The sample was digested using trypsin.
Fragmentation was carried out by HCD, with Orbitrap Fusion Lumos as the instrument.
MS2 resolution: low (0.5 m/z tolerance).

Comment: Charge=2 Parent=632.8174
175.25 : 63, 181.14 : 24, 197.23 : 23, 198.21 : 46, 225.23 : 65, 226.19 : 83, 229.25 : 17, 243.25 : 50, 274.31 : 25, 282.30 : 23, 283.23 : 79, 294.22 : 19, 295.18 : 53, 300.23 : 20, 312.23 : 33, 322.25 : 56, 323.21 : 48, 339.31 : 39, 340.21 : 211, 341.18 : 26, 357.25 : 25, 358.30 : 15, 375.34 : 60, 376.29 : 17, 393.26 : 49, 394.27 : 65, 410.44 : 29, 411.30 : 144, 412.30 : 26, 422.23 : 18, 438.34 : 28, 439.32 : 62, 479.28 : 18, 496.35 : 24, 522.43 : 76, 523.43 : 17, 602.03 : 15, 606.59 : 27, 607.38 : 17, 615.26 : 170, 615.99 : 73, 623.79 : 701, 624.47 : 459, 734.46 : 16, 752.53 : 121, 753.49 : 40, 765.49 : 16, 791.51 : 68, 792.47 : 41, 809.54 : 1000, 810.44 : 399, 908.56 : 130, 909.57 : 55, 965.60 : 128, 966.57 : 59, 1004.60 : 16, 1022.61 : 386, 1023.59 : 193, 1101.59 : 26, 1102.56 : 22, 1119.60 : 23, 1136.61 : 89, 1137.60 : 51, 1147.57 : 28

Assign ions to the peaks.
{"175.25": "y1", "274.31": "y2", "375.34": "y3", "522.43": "y4", "752.53": "y6", "809.54": "y7", "908.56": "y8", "965.60": "y9", "1022.61": "y10", "1136.61": "y11", "243.25": "b2", "300.23": "b3", "357.25": "b4", "734.46": "y6-H2O", "791.51": "y7-H2O", "1004.60": "y10-H2O", "1119.60": "y11-NH3", "225.23": "b2-H2O", "226.19": "b2-NH3", "282.30": "b3-H2O", "283.23": "b3-NH3", "339.31": "b4-H2O", "340.21": "b4-NH3", "438.34": "b5-H2O", "439.32": "b5-NH3", "496.35": "b6-NH3", "623.79": "precursor-H2O++", "376.29": "y3 M+1", "523.43": "y4 M+1", "753.49": "y6 M+1", "810.44": "y7 M+1", "909.57": "y8 M+1", "966.57": "y9 M+1", "1023.59": "y10 M+1", "1137.60": "y11 M+1"}

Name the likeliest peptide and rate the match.
QNGGVGETFTVR, near certain